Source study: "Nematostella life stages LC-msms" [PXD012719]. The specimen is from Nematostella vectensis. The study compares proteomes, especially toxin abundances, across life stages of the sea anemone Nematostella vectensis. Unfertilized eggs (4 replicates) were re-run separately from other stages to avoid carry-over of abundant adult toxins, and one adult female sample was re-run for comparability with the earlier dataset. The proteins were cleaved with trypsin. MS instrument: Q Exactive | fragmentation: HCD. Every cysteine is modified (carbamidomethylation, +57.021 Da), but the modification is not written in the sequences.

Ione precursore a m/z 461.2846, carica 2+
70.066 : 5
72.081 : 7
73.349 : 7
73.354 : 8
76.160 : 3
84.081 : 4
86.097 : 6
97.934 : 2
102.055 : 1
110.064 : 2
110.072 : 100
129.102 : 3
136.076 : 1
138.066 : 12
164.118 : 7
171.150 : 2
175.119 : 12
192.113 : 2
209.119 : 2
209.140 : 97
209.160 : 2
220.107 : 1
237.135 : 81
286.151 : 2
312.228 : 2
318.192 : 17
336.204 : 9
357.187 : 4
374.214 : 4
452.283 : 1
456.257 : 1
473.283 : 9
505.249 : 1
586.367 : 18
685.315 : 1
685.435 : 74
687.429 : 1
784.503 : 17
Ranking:
#1 HVVVGLAAR: weak, 55%
#2 HVVSPVKR: weak, 40%
Observed mass: 920.555 Da
Peak annotations (first sequence): immonium V at 72.081, immonium L/I at 86.097, immonium H at 110.072, y1 at 175.119, a2 at 209.140, b2 at 237.135, b3-H2O at 318.192, b3 at 336.204, precursor-H2O++ at 452.283, y6 at 586.367, y7 at 685.435, y8 at 784.503